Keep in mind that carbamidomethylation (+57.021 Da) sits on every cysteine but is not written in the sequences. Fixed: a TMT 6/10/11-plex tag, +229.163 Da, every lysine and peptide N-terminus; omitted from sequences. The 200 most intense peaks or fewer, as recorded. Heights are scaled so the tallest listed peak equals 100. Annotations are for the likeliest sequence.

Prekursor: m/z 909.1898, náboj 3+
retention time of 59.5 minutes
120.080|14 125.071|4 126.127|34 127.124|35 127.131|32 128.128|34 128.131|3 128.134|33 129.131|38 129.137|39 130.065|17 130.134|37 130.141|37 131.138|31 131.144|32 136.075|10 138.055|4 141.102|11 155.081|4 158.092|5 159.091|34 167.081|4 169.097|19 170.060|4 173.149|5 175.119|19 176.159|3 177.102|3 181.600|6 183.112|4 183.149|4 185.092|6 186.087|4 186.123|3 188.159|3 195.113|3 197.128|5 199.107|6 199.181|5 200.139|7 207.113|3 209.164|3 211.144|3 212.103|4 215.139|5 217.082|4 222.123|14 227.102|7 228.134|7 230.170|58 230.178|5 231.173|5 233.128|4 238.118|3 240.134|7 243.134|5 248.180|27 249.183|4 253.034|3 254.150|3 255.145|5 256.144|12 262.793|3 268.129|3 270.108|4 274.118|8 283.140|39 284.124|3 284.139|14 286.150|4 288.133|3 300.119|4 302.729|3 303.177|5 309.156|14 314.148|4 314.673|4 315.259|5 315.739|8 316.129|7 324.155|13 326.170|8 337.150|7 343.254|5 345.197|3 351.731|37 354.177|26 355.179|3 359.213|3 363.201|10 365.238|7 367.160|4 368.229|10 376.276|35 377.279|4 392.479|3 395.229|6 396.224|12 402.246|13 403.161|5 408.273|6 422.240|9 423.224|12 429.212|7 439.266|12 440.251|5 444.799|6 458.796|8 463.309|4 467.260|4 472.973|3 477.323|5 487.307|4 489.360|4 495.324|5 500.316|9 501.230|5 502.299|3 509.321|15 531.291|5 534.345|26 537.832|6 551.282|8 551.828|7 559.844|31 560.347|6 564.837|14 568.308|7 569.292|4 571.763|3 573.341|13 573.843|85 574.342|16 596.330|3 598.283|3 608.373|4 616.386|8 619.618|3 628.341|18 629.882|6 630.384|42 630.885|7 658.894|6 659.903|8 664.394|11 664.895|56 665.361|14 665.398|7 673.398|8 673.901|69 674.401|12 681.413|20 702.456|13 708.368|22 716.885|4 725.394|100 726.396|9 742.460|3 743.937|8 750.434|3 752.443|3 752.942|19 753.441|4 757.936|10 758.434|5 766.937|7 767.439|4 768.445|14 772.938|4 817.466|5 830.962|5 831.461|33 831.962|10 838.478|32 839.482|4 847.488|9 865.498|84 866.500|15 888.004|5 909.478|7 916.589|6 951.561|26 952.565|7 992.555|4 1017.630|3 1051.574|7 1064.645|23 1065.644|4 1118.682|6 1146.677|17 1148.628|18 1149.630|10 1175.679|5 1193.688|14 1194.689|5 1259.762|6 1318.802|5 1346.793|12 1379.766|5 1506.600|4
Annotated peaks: 175.119 = y1 +R, 303.177 = y2 +Q, 402.246 = y3 +V, 531.291 = y4 +E, 628.341 = y5 +P, 314.673 = y5 2+, 725.394 = y6 +P, 363.201 = y6 2+, 838.478 = y7 +I, 951.561 = y8 +I, 1064.645 = y9 +L, 1193.688 = y10 +E, 1379.766 = y11 +W, 702.456 = b2 +KD, 351.731 = b2 2+, 408.273 = b3 2+ +L, 916.589 = b4 +T, 458.796 = b4 2+, 1017.630 = b5 +T, 509.321 = b5 2+, 1146.677 = b6 +E, 573.843 = b6 2+, 1259.762 = b7 +L, 630.384 = b7 2+, 1346.793 = b8 +S, 673.901 = b8 2+, 766.937 = b9 2+ +W, 831.461 = b10 2+ +E, 888.004 = b11 2+ +L, 158.092 = y1-NH3, 286.150 = y2-NH3, 708.368 = y6-NH3, 1175.679 = y10-H2O, 500.316 = b5-H2O 2+, 564.837 = b6-H2O 2+, 664.895 = b8-H2O 2+, 757.936 = b9-H2O 2+, 1118.682 = a6, 1318.802 = a8, 183.149 = internal IP-CO, 195.113 = internal PP, 197.128 = internal LT-H2O, 199.107 = internal PE-CO, 200.139 = internal VQ-CO, 211.144 = internal IP, 215.139 = internal LT, 227.102 = internal PE, 228.134 = internal VQ, 243.134 = internal EL, 274.118 = internal SW, 288.133 = internal WE-CO, 316.129 = internal WE, 324.155 = internal PPE, 326.170 = internal PEV, 403.161 = internal SWE, 423.224 = internal PPEV, 429.212 = internal WEL, 551.282 = internal PPEVQ, 159.091 = imm. W, 230.170 = cleaved tag, 126.127 = reporter, 127.124 = reporter, 127.131 = reporter, 128.128 = reporter, 128.131 = reporter, 128.134 = reporter, 129.131 = reporter, 129.137 = reporter, 130.134 = reporter, 130.141 = reporter, 131.138 = reporter, 131.144 = reporter, 231.173 = cleaved tag 13C, 574.342 = b6 2+ 13C, 630.885 = b7 2+ 13C, 665.398 = b8-H2O 2+ 13C, 674.401 = b8 2+ 13C, 726.396 = y6 13C, 758.434 = b9-H2O 2+ 13C, 767.439 = b9 2+ 13C, 831.962 = b10 2+ 13C, 839.482 = y7 13C, 952.565 = y8 13C, 1065.644 = y9 13C, 1194.689 = y10 13C
Candidate: KDLTTELSWELIIPPEVQR (99%)
Chemical formula: C119[13C]8H207N27[15N]2O36; Mass error: +0.3 ppm; Intensity explained: 60%; Backbone bonds with an ion: 17 of 18; Species: Rattus norvegicus

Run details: Species of origin: Rattus norvegicus. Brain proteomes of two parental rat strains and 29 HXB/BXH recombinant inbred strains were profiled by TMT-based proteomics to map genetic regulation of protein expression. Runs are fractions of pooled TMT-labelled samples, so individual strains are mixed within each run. Experimental condition: material: whole brain. Cleaved with trypsin. Instrument = Orbitrap Fusion; fragmentation = HCD.